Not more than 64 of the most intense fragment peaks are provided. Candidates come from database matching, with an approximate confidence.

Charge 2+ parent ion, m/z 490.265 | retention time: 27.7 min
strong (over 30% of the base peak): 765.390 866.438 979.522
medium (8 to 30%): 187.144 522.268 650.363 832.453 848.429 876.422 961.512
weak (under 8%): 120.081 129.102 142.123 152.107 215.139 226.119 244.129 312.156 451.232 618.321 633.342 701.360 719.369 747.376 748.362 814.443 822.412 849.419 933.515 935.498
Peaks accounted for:
ion	m/z
y3 +REF	451.232
y4 +A	522.268
y5 +K	650.363
y6 +D	765.390
y7 +T	866.438
b2 +IT	215.139
b7	814.443
y5-NH3	633.342
y6-H2O	747.376
y6-NH3	748.362
y7-H2O	848.429
y7-NH3	849.419
b3-H2O	312.156
a2	187.144
prec	979.522
int. DK	244.129
immonium F	120.081
Call: ITDKAREF, 0.99
Elemental formula: C43H70N12O14
Theoretical neutral mass: 978.5134 Da
Matched intensity: 84%
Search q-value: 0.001
Protein's organism: Homo sapiens
Measured neutral mass: 978.515 Da

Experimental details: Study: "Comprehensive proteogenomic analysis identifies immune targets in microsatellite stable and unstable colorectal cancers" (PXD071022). The specimen is from Homo sapiens. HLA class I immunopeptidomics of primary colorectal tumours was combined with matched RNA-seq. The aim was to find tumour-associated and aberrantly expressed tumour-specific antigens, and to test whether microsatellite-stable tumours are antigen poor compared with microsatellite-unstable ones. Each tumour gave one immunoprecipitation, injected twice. Sample conditions: material: primary tumor tissue (colon); clinical group: colorectal adenocarcinoma; extract: HLA class I peptides (W6/32 immunoprecipitation). The samples were not digested with a protease. Tandem mass spectra were obtained on Orbitrap Ascend.